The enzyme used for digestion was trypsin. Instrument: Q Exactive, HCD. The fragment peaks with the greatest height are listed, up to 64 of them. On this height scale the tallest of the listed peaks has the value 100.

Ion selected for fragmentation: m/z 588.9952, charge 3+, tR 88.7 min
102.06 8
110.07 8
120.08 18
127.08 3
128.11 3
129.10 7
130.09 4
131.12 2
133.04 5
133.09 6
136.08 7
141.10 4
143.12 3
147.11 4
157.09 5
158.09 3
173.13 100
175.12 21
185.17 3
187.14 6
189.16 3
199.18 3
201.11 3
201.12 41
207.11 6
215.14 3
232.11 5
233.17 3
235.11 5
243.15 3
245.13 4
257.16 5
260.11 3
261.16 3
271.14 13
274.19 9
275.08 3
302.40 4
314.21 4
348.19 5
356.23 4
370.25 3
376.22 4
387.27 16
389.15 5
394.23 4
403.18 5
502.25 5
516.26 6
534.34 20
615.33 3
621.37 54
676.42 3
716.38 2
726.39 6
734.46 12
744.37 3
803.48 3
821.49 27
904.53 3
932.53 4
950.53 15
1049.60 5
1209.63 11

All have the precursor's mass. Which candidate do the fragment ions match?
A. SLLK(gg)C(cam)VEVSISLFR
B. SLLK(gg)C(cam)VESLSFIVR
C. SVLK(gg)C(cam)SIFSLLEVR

The answer is B. The number of matched b and y ions is 9 for A, 15 for B and 2 for C.

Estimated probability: 99%
Assigned peaks: y1 (175.12) | y2 (274.19) | y3 (387.27) | y4 (534.34) | y5 (621.37) | y6 (734.46) | y7 (821.49) | y8 (950.53) | y9 (1049.60) | y10 (1209.63) | y11(2+) (726.39) | b2 (201.12) | b3 (314.21) | b5 (716.38) | b8(2+) (516.26) | y1-NH3 (158.09) | y2-NH3 (257.16) | y3-NH3 (370.25) | y7-H2O (803.48) | y8-H2O (932.53) | a2 (173.13) | SF-CO internal (207.11) | C(cam)V-CO internal (232.11) | FI-CO internal (233.17) | SF internal (235.11) | C(cam)V internal (260.11) | FI internal (261.16) | LSF internal (348.19) | LK(gg) internal (356.23) | C(cam)VE internal (389.15) | K(gg)C(cam) internal (403.18) | K(gg)C(cam)V internal (502.25) | LK(gg)C(cam)V internal (615.33) | Imm-E (102.06) | Imm-F (120.08) | Imm-C(cam) (133.04)